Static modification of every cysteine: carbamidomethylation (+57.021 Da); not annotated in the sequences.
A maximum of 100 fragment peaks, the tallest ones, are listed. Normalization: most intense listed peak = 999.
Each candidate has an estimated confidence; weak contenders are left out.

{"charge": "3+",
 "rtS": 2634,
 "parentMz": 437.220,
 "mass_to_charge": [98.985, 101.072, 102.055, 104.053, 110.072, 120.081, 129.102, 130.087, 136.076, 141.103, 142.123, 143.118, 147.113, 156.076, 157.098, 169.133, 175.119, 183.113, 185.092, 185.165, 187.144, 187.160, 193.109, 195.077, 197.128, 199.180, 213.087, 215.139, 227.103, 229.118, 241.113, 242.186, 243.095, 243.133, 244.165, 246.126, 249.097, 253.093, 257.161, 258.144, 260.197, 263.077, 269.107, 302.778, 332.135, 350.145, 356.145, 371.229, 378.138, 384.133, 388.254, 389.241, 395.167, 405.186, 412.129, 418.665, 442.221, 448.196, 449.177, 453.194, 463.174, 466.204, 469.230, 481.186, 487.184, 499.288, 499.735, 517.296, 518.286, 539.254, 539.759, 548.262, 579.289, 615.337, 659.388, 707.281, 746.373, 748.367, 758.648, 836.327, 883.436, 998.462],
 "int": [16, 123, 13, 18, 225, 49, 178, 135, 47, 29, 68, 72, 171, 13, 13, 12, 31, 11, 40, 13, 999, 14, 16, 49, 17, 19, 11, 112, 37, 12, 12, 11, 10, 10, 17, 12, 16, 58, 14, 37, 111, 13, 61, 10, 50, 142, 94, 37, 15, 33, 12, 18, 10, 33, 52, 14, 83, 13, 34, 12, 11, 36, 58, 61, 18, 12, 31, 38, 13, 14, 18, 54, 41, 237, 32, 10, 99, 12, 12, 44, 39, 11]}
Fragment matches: 147.11 -> y1 +K; 260.20 -> y2 +L; 389.24 -> y3 +E; 518.29 -> y4 +E; 615.34 -> y5 +P; 746.37 -> y6 +M; 883.44 -> y7 +H; 442.22 -> y7(2+); 998.46 -> y8 +D; 499.74 -> y8(2+); 548.26 -> y9(2+) +P; 215.14 -> b2 +TL; 129.10 -> y1-18; 130.09 -> y1-17; 242.19 -> y2-18; 371.23 -> y3-18; 539.25 -> y9-18(2+); 197.13 -> b2-18; 187.14 -> a2; 185.09 -> internal PD-28; 213.09 -> internal PD; 227.10 -> internal PE; 241.11 -> internal HM-28; 243.13 -> internal EL; 253.09 -> internal DH; 269.11 -> internal HM; 350.15 -> internal PDH; 356.15 -> internal PEE; 384.13 -> internal DHM; 469.23 -> internal PEEL; 481.19 -> internal PDHM; 487.18 -> internal MPEE; 707.28 -> internal PDHMPE; 102.06 -> imm E; 104.05 -> imm M; 110.07 -> imm H; 539.76 -> y9-18(2+) iso1
Peptide call: TLPDHMPEELK
Confidence: 0.99
Runners-up: n/a
Modified residues: none
Calculated mass: 1308.6384 Da
Intensity explained: 73%
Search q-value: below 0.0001
Neutral mass: 1308.638 Da

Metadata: Taxon: Drosophila melanogaster. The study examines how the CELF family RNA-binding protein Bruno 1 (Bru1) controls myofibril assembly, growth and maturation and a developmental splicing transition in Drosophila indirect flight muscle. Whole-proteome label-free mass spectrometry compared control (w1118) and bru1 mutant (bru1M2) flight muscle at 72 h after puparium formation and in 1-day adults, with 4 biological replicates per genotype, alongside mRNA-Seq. The sample: material: flight muscle. Protein cleavage by trypsin. Instrument: Q Exactive HF; fragmentation: HCD.